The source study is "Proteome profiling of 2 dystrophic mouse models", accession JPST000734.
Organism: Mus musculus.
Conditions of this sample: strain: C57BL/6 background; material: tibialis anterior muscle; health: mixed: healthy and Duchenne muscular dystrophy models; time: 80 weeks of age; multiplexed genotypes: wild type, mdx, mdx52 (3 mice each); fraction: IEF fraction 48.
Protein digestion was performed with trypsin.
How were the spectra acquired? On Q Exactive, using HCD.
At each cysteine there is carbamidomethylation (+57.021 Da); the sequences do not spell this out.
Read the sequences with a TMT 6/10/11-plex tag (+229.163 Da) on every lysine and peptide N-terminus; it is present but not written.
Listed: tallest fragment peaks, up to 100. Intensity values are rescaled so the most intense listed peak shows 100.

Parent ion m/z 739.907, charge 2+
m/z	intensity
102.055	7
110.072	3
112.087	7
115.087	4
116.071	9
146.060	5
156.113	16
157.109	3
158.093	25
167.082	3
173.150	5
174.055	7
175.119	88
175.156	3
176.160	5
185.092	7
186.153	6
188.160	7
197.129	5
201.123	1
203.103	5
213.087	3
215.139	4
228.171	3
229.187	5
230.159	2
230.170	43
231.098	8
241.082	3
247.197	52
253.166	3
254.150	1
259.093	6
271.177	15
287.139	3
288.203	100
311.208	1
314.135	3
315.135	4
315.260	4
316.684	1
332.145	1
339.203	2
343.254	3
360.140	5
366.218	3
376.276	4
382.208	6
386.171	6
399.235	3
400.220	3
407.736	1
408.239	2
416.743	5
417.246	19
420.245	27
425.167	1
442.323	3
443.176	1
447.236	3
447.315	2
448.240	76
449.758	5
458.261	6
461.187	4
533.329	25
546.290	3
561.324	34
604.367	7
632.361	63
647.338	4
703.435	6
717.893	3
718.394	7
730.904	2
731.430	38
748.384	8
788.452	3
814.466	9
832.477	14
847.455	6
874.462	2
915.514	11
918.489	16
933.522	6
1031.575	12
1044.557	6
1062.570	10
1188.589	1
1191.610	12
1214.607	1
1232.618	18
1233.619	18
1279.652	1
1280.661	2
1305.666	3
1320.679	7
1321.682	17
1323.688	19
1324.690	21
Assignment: W(diox)IAVTTEEIR (0.90)
Theoretical neutral mass: 1477.7979 Da
Backbone bonds with an ion: 9 of 9
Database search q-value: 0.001
Protein match: Titin (Ttn, A2ASS6)
Residues: 32660-32669
Organism: Mus musculus
Order taken from the database: none
Fragment annotation:
102.055  imm E
112.087  imm R-NH3
157.109  y1-H2O
158.093  y1-NH3
175.119  y1
185.092  TT-H2O internal
201.123  VT internal
203.103  TT internal
213.087  TE-H2O internal
230.170  intact tag
231.098  TE internal
241.082  EE-H2O internal
259.093  EE internal
271.177  y2-NH3
288.203  y2
314.135  TTE-H2O internal
332.145  TTE internal
360.140  TEE internal
399.235  y3-H2O
400.220  y3-NH3
417.246  y3
420.245  a1
448.240  b1
461.187  TTEE internal
533.329  a2
546.290  y4
561.324  b2
604.367  a3
632.361  b3
647.338  y5
703.435  a4
730.904  parent-H2O 2+
731.430  b4
748.384  y6
814.466  b5-H2O
832.477  b5
847.455  y7
915.514  b6-H2O
918.489  y8
933.522  b6
1031.575  y9
1044.557  b7-H2O
1062.570  b7
1191.610  b8